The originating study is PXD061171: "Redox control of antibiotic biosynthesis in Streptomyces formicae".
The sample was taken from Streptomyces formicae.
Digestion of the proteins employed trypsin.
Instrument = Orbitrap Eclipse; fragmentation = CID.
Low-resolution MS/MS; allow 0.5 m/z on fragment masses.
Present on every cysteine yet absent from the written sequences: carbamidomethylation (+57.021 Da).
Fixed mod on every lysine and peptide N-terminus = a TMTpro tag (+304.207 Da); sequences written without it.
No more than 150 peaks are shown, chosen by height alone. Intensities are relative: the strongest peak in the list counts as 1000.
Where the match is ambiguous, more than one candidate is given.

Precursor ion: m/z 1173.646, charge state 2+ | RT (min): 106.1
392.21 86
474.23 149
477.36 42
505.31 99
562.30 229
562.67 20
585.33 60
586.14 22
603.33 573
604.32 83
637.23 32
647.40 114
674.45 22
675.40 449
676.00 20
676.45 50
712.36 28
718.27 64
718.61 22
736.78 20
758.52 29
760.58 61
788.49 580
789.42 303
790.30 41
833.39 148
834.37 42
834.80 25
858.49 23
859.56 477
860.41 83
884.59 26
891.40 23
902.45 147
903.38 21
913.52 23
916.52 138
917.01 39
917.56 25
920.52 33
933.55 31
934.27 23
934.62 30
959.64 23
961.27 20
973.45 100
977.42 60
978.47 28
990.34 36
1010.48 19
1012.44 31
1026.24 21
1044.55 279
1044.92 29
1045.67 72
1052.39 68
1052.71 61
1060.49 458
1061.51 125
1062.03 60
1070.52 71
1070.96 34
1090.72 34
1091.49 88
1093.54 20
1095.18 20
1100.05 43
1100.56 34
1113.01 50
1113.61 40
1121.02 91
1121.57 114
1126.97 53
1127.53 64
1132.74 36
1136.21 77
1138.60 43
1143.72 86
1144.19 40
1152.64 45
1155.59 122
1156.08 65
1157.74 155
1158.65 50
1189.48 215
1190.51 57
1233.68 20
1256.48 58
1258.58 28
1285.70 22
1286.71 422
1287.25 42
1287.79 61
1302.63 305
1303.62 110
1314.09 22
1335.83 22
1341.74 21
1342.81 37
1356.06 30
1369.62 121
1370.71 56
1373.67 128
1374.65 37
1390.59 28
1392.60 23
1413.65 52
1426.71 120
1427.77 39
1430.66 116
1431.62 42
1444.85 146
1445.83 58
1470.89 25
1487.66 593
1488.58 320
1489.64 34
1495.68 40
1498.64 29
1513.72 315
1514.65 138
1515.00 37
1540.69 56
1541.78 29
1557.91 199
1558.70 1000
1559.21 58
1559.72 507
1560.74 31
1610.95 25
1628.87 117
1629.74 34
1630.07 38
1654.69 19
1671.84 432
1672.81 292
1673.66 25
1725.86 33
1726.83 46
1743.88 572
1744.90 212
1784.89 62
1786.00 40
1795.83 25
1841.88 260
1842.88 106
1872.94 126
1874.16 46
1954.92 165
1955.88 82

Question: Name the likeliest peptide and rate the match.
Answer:
1) SLGLIAGQLESALADEGLER 99%

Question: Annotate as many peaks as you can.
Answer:
ion	m/z
y4	474.23
y5 +E	603.33
y6 +D	718.27
y8 +LA	902.45
y9 +A	973.45
y10 +S	1060.49
y11 +E	1189.48
y12 +L	1302.63
y13 +Q	1430.66
y14 +G	1487.66
y15 +A	1558.70
y16 +I	1671.84
y17 +L	1784.89
y18 +G	1841.88
y19 +L	1954.92
b1 +S	392.21
b2 +L	505.31
b3 +G	562.30
b4 +L	675.40
b5 +I	788.49
b6 +A	859.56
b7 +G	916.52
b8 +Q	1044.55
b9 +L	1157.74
b10 +E	1286.71
b11 +S	1373.67
b12 +A	1444.85
b13 +L	1557.91
b14 +A	1628.87
b15 +D	1743.88
b16 +E	1872.94
y5-H2O	585.33
y13-NH3	1413.65
y15-H2O	1540.69
b12-H2O	1426.71
b14-H2O	1610.95
b15-H2O	1725.86
b15-NH3	1726.83
a2	477.36
a4	647.40
a5	760.58
y5-H2O M+1	586.14
y5 M+1	604.32
b6 M+1	860.41
y8 M+1	903.38
y10 M+1	1061.51
b9 M+1	1158.65
y11 M+1	1190.51
y12 M+1	1303.62
b11 M+1	1374.65
y13 M+1	1431.62
b12 M+1	1445.83
y14 M+1	1488.58
b14 M+1	1629.74
y16 M+1	1672.81
b15 M+1	1744.90
y17 M+1	1786.00
y18 M+1	1842.88
y19 M+1	1955.88

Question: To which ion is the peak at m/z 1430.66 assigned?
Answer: You are looking at y13 at m/z 1430.66, which corresponds to the last 13 residues (QLESALADEGLER), charge 1+.

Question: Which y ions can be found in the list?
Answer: y4, y5, y6, y8, y9, y10, y11, y12, y13, y14, y15, y16, y17, y18 and y19.

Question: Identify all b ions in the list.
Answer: b1, b2, b3, b4, b5, b6, b7, b8, b9, b10, b11, b12, b13, b14, b15 and b16.

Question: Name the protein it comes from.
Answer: Nucleotide exchange factor GrpE (KY5_6295c, A0A291QIN4), residues 64 to 83.